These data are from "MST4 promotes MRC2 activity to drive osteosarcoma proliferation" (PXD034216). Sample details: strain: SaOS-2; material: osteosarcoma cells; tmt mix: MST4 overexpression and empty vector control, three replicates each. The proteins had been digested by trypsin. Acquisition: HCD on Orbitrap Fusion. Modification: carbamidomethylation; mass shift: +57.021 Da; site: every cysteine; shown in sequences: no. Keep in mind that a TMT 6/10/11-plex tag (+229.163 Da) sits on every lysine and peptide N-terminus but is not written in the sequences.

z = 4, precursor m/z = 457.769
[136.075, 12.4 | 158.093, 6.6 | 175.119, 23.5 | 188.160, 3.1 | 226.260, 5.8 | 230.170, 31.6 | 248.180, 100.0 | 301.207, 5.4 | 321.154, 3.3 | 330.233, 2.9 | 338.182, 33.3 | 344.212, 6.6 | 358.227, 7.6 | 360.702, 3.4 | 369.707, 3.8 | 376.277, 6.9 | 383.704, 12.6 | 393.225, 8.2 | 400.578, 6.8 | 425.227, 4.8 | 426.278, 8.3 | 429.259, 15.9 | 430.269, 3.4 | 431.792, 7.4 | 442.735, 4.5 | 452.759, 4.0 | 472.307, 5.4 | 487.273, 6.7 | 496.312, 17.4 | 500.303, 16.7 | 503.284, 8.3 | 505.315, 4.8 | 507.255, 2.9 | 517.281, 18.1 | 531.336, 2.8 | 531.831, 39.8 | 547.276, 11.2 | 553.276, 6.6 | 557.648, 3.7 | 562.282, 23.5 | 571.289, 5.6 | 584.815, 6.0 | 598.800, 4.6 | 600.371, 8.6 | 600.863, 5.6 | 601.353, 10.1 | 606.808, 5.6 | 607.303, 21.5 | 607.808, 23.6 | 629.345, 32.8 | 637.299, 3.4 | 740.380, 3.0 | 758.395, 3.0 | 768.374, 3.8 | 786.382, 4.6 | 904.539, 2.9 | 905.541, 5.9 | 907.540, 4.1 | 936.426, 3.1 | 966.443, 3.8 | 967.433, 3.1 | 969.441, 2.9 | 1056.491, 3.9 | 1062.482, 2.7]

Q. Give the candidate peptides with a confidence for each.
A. AQAEHAEKEK
ID confidence: 99%

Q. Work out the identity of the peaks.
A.
ion	m/z
y1	376.277
y2	505.315
y3++	431.792
y4++	496.312
y5++	531.831
y6+++	400.578
b1	301.207
b2	429.259
b3	500.303
b4	629.345
b5++	383.704
a3	472.307
a4	601.353
tag ion	230.170

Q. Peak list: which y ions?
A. y1, y2, y3, y4, y5 and y6.

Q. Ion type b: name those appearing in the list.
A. b1, b2, b3, b4 and b5.

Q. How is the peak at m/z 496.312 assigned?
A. Peak at m/z 496.312, assigned y4++: the last 4 residues (EKEK), charge 2+.